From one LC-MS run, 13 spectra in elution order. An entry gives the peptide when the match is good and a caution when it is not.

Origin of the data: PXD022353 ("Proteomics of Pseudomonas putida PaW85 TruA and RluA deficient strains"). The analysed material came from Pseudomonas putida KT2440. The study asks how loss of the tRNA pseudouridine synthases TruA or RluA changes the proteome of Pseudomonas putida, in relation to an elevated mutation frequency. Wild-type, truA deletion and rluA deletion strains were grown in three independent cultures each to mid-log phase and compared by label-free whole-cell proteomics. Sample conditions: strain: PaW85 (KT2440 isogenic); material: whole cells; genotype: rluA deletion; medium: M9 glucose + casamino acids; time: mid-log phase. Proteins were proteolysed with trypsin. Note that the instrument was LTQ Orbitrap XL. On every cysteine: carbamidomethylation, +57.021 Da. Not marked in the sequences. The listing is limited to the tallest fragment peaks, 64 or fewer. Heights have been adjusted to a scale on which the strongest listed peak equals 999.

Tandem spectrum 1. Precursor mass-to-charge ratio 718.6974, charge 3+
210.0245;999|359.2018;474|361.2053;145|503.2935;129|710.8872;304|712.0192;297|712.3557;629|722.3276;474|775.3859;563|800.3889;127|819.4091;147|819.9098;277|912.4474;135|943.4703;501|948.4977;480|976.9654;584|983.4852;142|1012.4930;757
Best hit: KAWEDGIVAAQAHGDKQAEK at M+2 (90%)
Formula: C93H146N28O31 | Taxon: Pseudomonas putida
Assignments: y19++ at 1012.4930, p-NH3+++ at 712.3557, y18++ at 976.9654, y7+ at 775.3859, p-H2O+++ at 712.0192, y16++ isotope at 819.9098, y16++ at 819.4091, y9+ at 983.4852, y8+ at 912.4474, b7+ at 800.3889

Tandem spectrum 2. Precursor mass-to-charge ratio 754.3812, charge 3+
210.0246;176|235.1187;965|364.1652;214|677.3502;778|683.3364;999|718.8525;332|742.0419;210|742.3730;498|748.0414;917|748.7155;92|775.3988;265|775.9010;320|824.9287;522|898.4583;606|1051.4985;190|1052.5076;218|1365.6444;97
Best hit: ETPHFVLAPESGAARPVHCGK at M+1 (90%)
Formula: C99H154N30O29S | Taxon: Pseudomonas putida
Assignments: y13++ at 683.3364, internal PH at 235.1187, p-H2O+++ at 748.0414, y19+++ at 677.3502, y17++ at 898.4583, y16++ at 824.9287, y14++ at 718.8525, y15++ isotope at 775.9010, y15++ at 775.3988, y3+ at 364.1652, y13+ at 1365.6444

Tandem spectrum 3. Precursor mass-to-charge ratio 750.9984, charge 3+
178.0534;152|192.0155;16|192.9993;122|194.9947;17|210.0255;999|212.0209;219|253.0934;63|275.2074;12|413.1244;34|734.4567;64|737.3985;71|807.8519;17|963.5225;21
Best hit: DHCPETPANTAVDHMGCPLK at M+1 (40%); alternatively something else (60%)
Assignments: b2+ at 253.0934, b3+ at 413.1244

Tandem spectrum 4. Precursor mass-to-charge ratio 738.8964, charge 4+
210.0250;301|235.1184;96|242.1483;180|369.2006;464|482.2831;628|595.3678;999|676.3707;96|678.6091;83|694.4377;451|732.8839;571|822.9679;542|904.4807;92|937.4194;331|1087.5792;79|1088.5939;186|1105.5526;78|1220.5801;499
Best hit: LQPHTDMNPVLLKPNSDTGAQVIIHGR at M+1 (90%)
Formula: C128H211N39O39S | Taxon: Pseudomonas putida
Assignments: y5+ at 595.3678, y4+ at 482.2831, y14++ at 732.8839, y3+ at 369.2006, y6+ at 694.4377, b8+ at 937.4194, b2+ at 242.1483, internal PH at 235.1184

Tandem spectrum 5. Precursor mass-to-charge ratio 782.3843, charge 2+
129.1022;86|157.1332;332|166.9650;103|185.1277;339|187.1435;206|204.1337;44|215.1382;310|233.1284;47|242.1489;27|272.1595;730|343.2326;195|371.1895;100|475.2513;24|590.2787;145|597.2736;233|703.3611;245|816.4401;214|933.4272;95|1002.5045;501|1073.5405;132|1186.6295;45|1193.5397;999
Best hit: TLGVPYTDDDIAGAR (85%); alternatively something else (15%)
Formula: C67H106N18O25
Assignments: y11+ at 1193.5397, b3+ at 272.1595, internal IA at 185.1277, internal IA-CO at 157.1332, b2+ at 215.1382, y11++ at 597.2736, a2+ at 187.1435, y9+ at 933.4272, internal IAG at 242.1489

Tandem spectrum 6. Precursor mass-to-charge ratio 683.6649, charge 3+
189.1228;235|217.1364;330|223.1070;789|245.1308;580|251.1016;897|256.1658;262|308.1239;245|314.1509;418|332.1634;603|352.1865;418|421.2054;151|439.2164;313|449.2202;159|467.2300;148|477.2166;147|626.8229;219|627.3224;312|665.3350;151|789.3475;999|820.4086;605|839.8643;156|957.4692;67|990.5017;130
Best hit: VGVLTPCYAEHPYAWQR at M+2 (65%); alternatively TGVLTPCYAEHPYAWQR (25%)
Assignments for the first candidate: y12++ at 789.3475, y6+ at 820.4086, y3++ at 245.1308, b3+ at 256.1658, y13++ at 839.8643, y7+ at 957.4692

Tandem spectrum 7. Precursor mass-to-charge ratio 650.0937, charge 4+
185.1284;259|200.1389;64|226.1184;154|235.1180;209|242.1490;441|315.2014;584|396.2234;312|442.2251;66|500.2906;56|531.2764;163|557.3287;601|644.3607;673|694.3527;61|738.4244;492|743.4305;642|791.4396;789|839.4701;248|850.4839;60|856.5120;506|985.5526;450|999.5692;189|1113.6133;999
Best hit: AKGEPQVPHQSDLFASLPHPAIEK at M+1 (30%); alternatively AKDAPQVPHQSDLFASLPHPAIEK at M+1 (25%); alternatively something else (45%)
Assignments for the first candidate: y7+ at 791.4396, y5+ at 557.3287, y7++ at 396.2234, b2+ at 200.1389, b13++ at 694.3527

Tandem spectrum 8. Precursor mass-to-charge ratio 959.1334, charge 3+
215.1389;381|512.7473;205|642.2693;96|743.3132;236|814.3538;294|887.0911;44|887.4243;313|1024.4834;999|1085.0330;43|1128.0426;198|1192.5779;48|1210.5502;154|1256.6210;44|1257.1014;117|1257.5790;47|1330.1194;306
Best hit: TIFEQSWATKLDKDGEPLATGYSCR at M+2 (90%)
Formula: C126H193N33O42S | Taxon: Pseudomonas putida
Assignments: y9+ at 1024.4834, b2+ at 215.1389, y23+++ isotope at 887.4243, y23++ at 1330.1194, y7+ at 814.3538, y6+ at 743.3132, y9++ at 512.7473, y20++ at 1128.0426, y11+ at 1210.5502, y5+ at 642.2693, y23+++ at 887.0911

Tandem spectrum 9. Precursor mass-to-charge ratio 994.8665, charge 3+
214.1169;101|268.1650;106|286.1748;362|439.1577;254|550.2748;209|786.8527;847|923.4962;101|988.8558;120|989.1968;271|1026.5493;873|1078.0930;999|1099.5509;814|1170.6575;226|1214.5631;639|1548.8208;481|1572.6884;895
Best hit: NVNWQGKPVALLLDVGHNPHAAQYLAR at M+1 (60%); alternatively something else (40%)
Assignments: y20++ at 1078.0930, y9+ at 1026.5493, p-NH3+++ isotope at 989.1968, y22++ at 1170.6575, p-NH3+++ at 988.8558, internal PVA at 268.1650, y25+++ at 923.4962, b2+ at 214.1169

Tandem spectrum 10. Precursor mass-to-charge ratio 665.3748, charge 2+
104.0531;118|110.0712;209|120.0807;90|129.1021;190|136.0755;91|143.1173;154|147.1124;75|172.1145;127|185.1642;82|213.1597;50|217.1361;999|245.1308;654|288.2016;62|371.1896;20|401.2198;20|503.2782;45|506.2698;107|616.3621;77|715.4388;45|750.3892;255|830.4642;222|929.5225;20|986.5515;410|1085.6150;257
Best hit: MLVGVN[Deamidated]VLADAVK (99%)
Formula: C59H104N14O18S | Taxon: Pseudomonas putida
Assignments: a2+ at 217.1361, b2+ at 245.1308, y10+ at 986.5515, y11+ at 1085.6150, y8+ at 830.4642, y1-H2O+ at 129.1021, imm(M) at 104.0531, internal LV-CO at 185.1642, y6+ at 616.3621, y1+ at 147.1124, internal LV at 213.1597, y7+ at 715.4388, y5+ at 503.2782, b4+ at 401.2198, y9+ at 929.5225, internal VGVN[Deamidated] at 371.1896

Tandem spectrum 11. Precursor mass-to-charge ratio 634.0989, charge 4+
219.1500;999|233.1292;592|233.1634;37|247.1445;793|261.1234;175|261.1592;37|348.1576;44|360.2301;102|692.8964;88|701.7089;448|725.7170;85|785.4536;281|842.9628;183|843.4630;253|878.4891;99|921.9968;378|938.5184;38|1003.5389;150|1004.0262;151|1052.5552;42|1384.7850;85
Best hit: VFLAPYSAN[Deamidated]GKPLHVQGFLGAFAK (90%)
Formula: C122H181N29O30 | Taxon: Pseudomonas putida
Assignments: a2+ at 219.1500, b2+ at 247.1445, internal PY-CO at 233.1292, y20+++ at 701.7089, y18++ at 921.9968, y15++ at 785.4536, y16++ isotope at 843.4630, y16++ at 842.9628, internal PY at 261.1234, y19++ at 1003.5389, b3+ at 360.2301, y17++ at 878.4891, y13++ at 692.8964, y13+ at 1384.7850, internal PYS at 348.1576, y9+ at 938.5184, internal FL at 261.1592

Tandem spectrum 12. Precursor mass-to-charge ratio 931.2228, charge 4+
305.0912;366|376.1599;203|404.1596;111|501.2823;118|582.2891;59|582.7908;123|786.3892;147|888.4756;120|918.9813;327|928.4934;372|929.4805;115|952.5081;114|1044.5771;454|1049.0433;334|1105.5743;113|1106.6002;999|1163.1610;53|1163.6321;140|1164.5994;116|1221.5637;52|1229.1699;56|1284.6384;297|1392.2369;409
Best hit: SCGVSFLDAPTEMLPAALHYLGKPTDSTKKEDLK at M+2 (60%); alternatively something else (40%)
Assignments: y20++ at 1106.6002, y25++ at 1392.2369, y25+++ at 928.4934, b3+ at 305.0912, y10+ at 1164.5994, b4+ at 404.1596

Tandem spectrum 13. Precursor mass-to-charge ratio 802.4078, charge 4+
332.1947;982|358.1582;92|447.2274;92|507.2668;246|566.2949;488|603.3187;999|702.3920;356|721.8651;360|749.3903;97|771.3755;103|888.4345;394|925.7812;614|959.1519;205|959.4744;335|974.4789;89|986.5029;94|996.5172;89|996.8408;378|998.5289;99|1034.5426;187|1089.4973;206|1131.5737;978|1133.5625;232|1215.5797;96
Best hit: FALVLDELKTEEFEVNLNDFHVGVGQSR at M+1 (65%); alternatively FALVLDELKTEEFEVN[Deamidated]LNDFHVGVGQSR (15%); alternatively something else (20%)
Assignments for the first candidate: y6+ at 603.3187, b3+ at 332.1947, y24+++ at 925.7812, y13++ at 721.8651, y7+ at 702.3920, y14++ at 771.3755, y11+ at 1215.5797, y9+ at 986.5029, internal LDE at 358.1582, y4+ at 447.2274, y26+++ at 996.5172